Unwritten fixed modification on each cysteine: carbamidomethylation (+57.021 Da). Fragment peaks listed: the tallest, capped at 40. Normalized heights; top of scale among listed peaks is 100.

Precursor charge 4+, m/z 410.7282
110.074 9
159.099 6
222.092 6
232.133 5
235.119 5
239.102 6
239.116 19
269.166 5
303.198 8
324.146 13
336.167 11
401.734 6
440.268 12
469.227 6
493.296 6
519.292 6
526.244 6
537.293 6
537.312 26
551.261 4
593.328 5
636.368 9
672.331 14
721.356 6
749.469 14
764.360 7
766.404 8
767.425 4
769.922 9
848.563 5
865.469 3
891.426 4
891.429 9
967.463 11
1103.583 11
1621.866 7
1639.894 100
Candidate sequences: {"THVMWHVLVPHGVK": "very high"}
Modified residues: none
Formula: C77H118N22O16S
Explained intensity: 60%
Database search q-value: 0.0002
Source protein: Synaptotagmin-2 (D915_002984, A0A2H1CLA5)
Precursor neutral mass: 1638.884 Da
Labelled peaks:
  110.074 Imm-H
  235.119 b4²⁺
  239.116 b2
  269.166 y5²⁺
  303.198 y3
  440.268 y4
  469.227 b4
  493.296 y9²⁺
  537.312 y5
  749.469 y7
  769.922 y13²⁺
  891.429 b7
  1103.583 b9
  1639.894 prec

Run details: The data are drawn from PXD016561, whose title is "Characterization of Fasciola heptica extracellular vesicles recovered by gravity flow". The sample analysed here came from Fasciola hepatica. Recorded for this sample: material: extracellular vesicles from excretory-secretory products; time: adult stage, 5 h culture; extract: gravity flow dialysis isolation. The protease here was trypsin.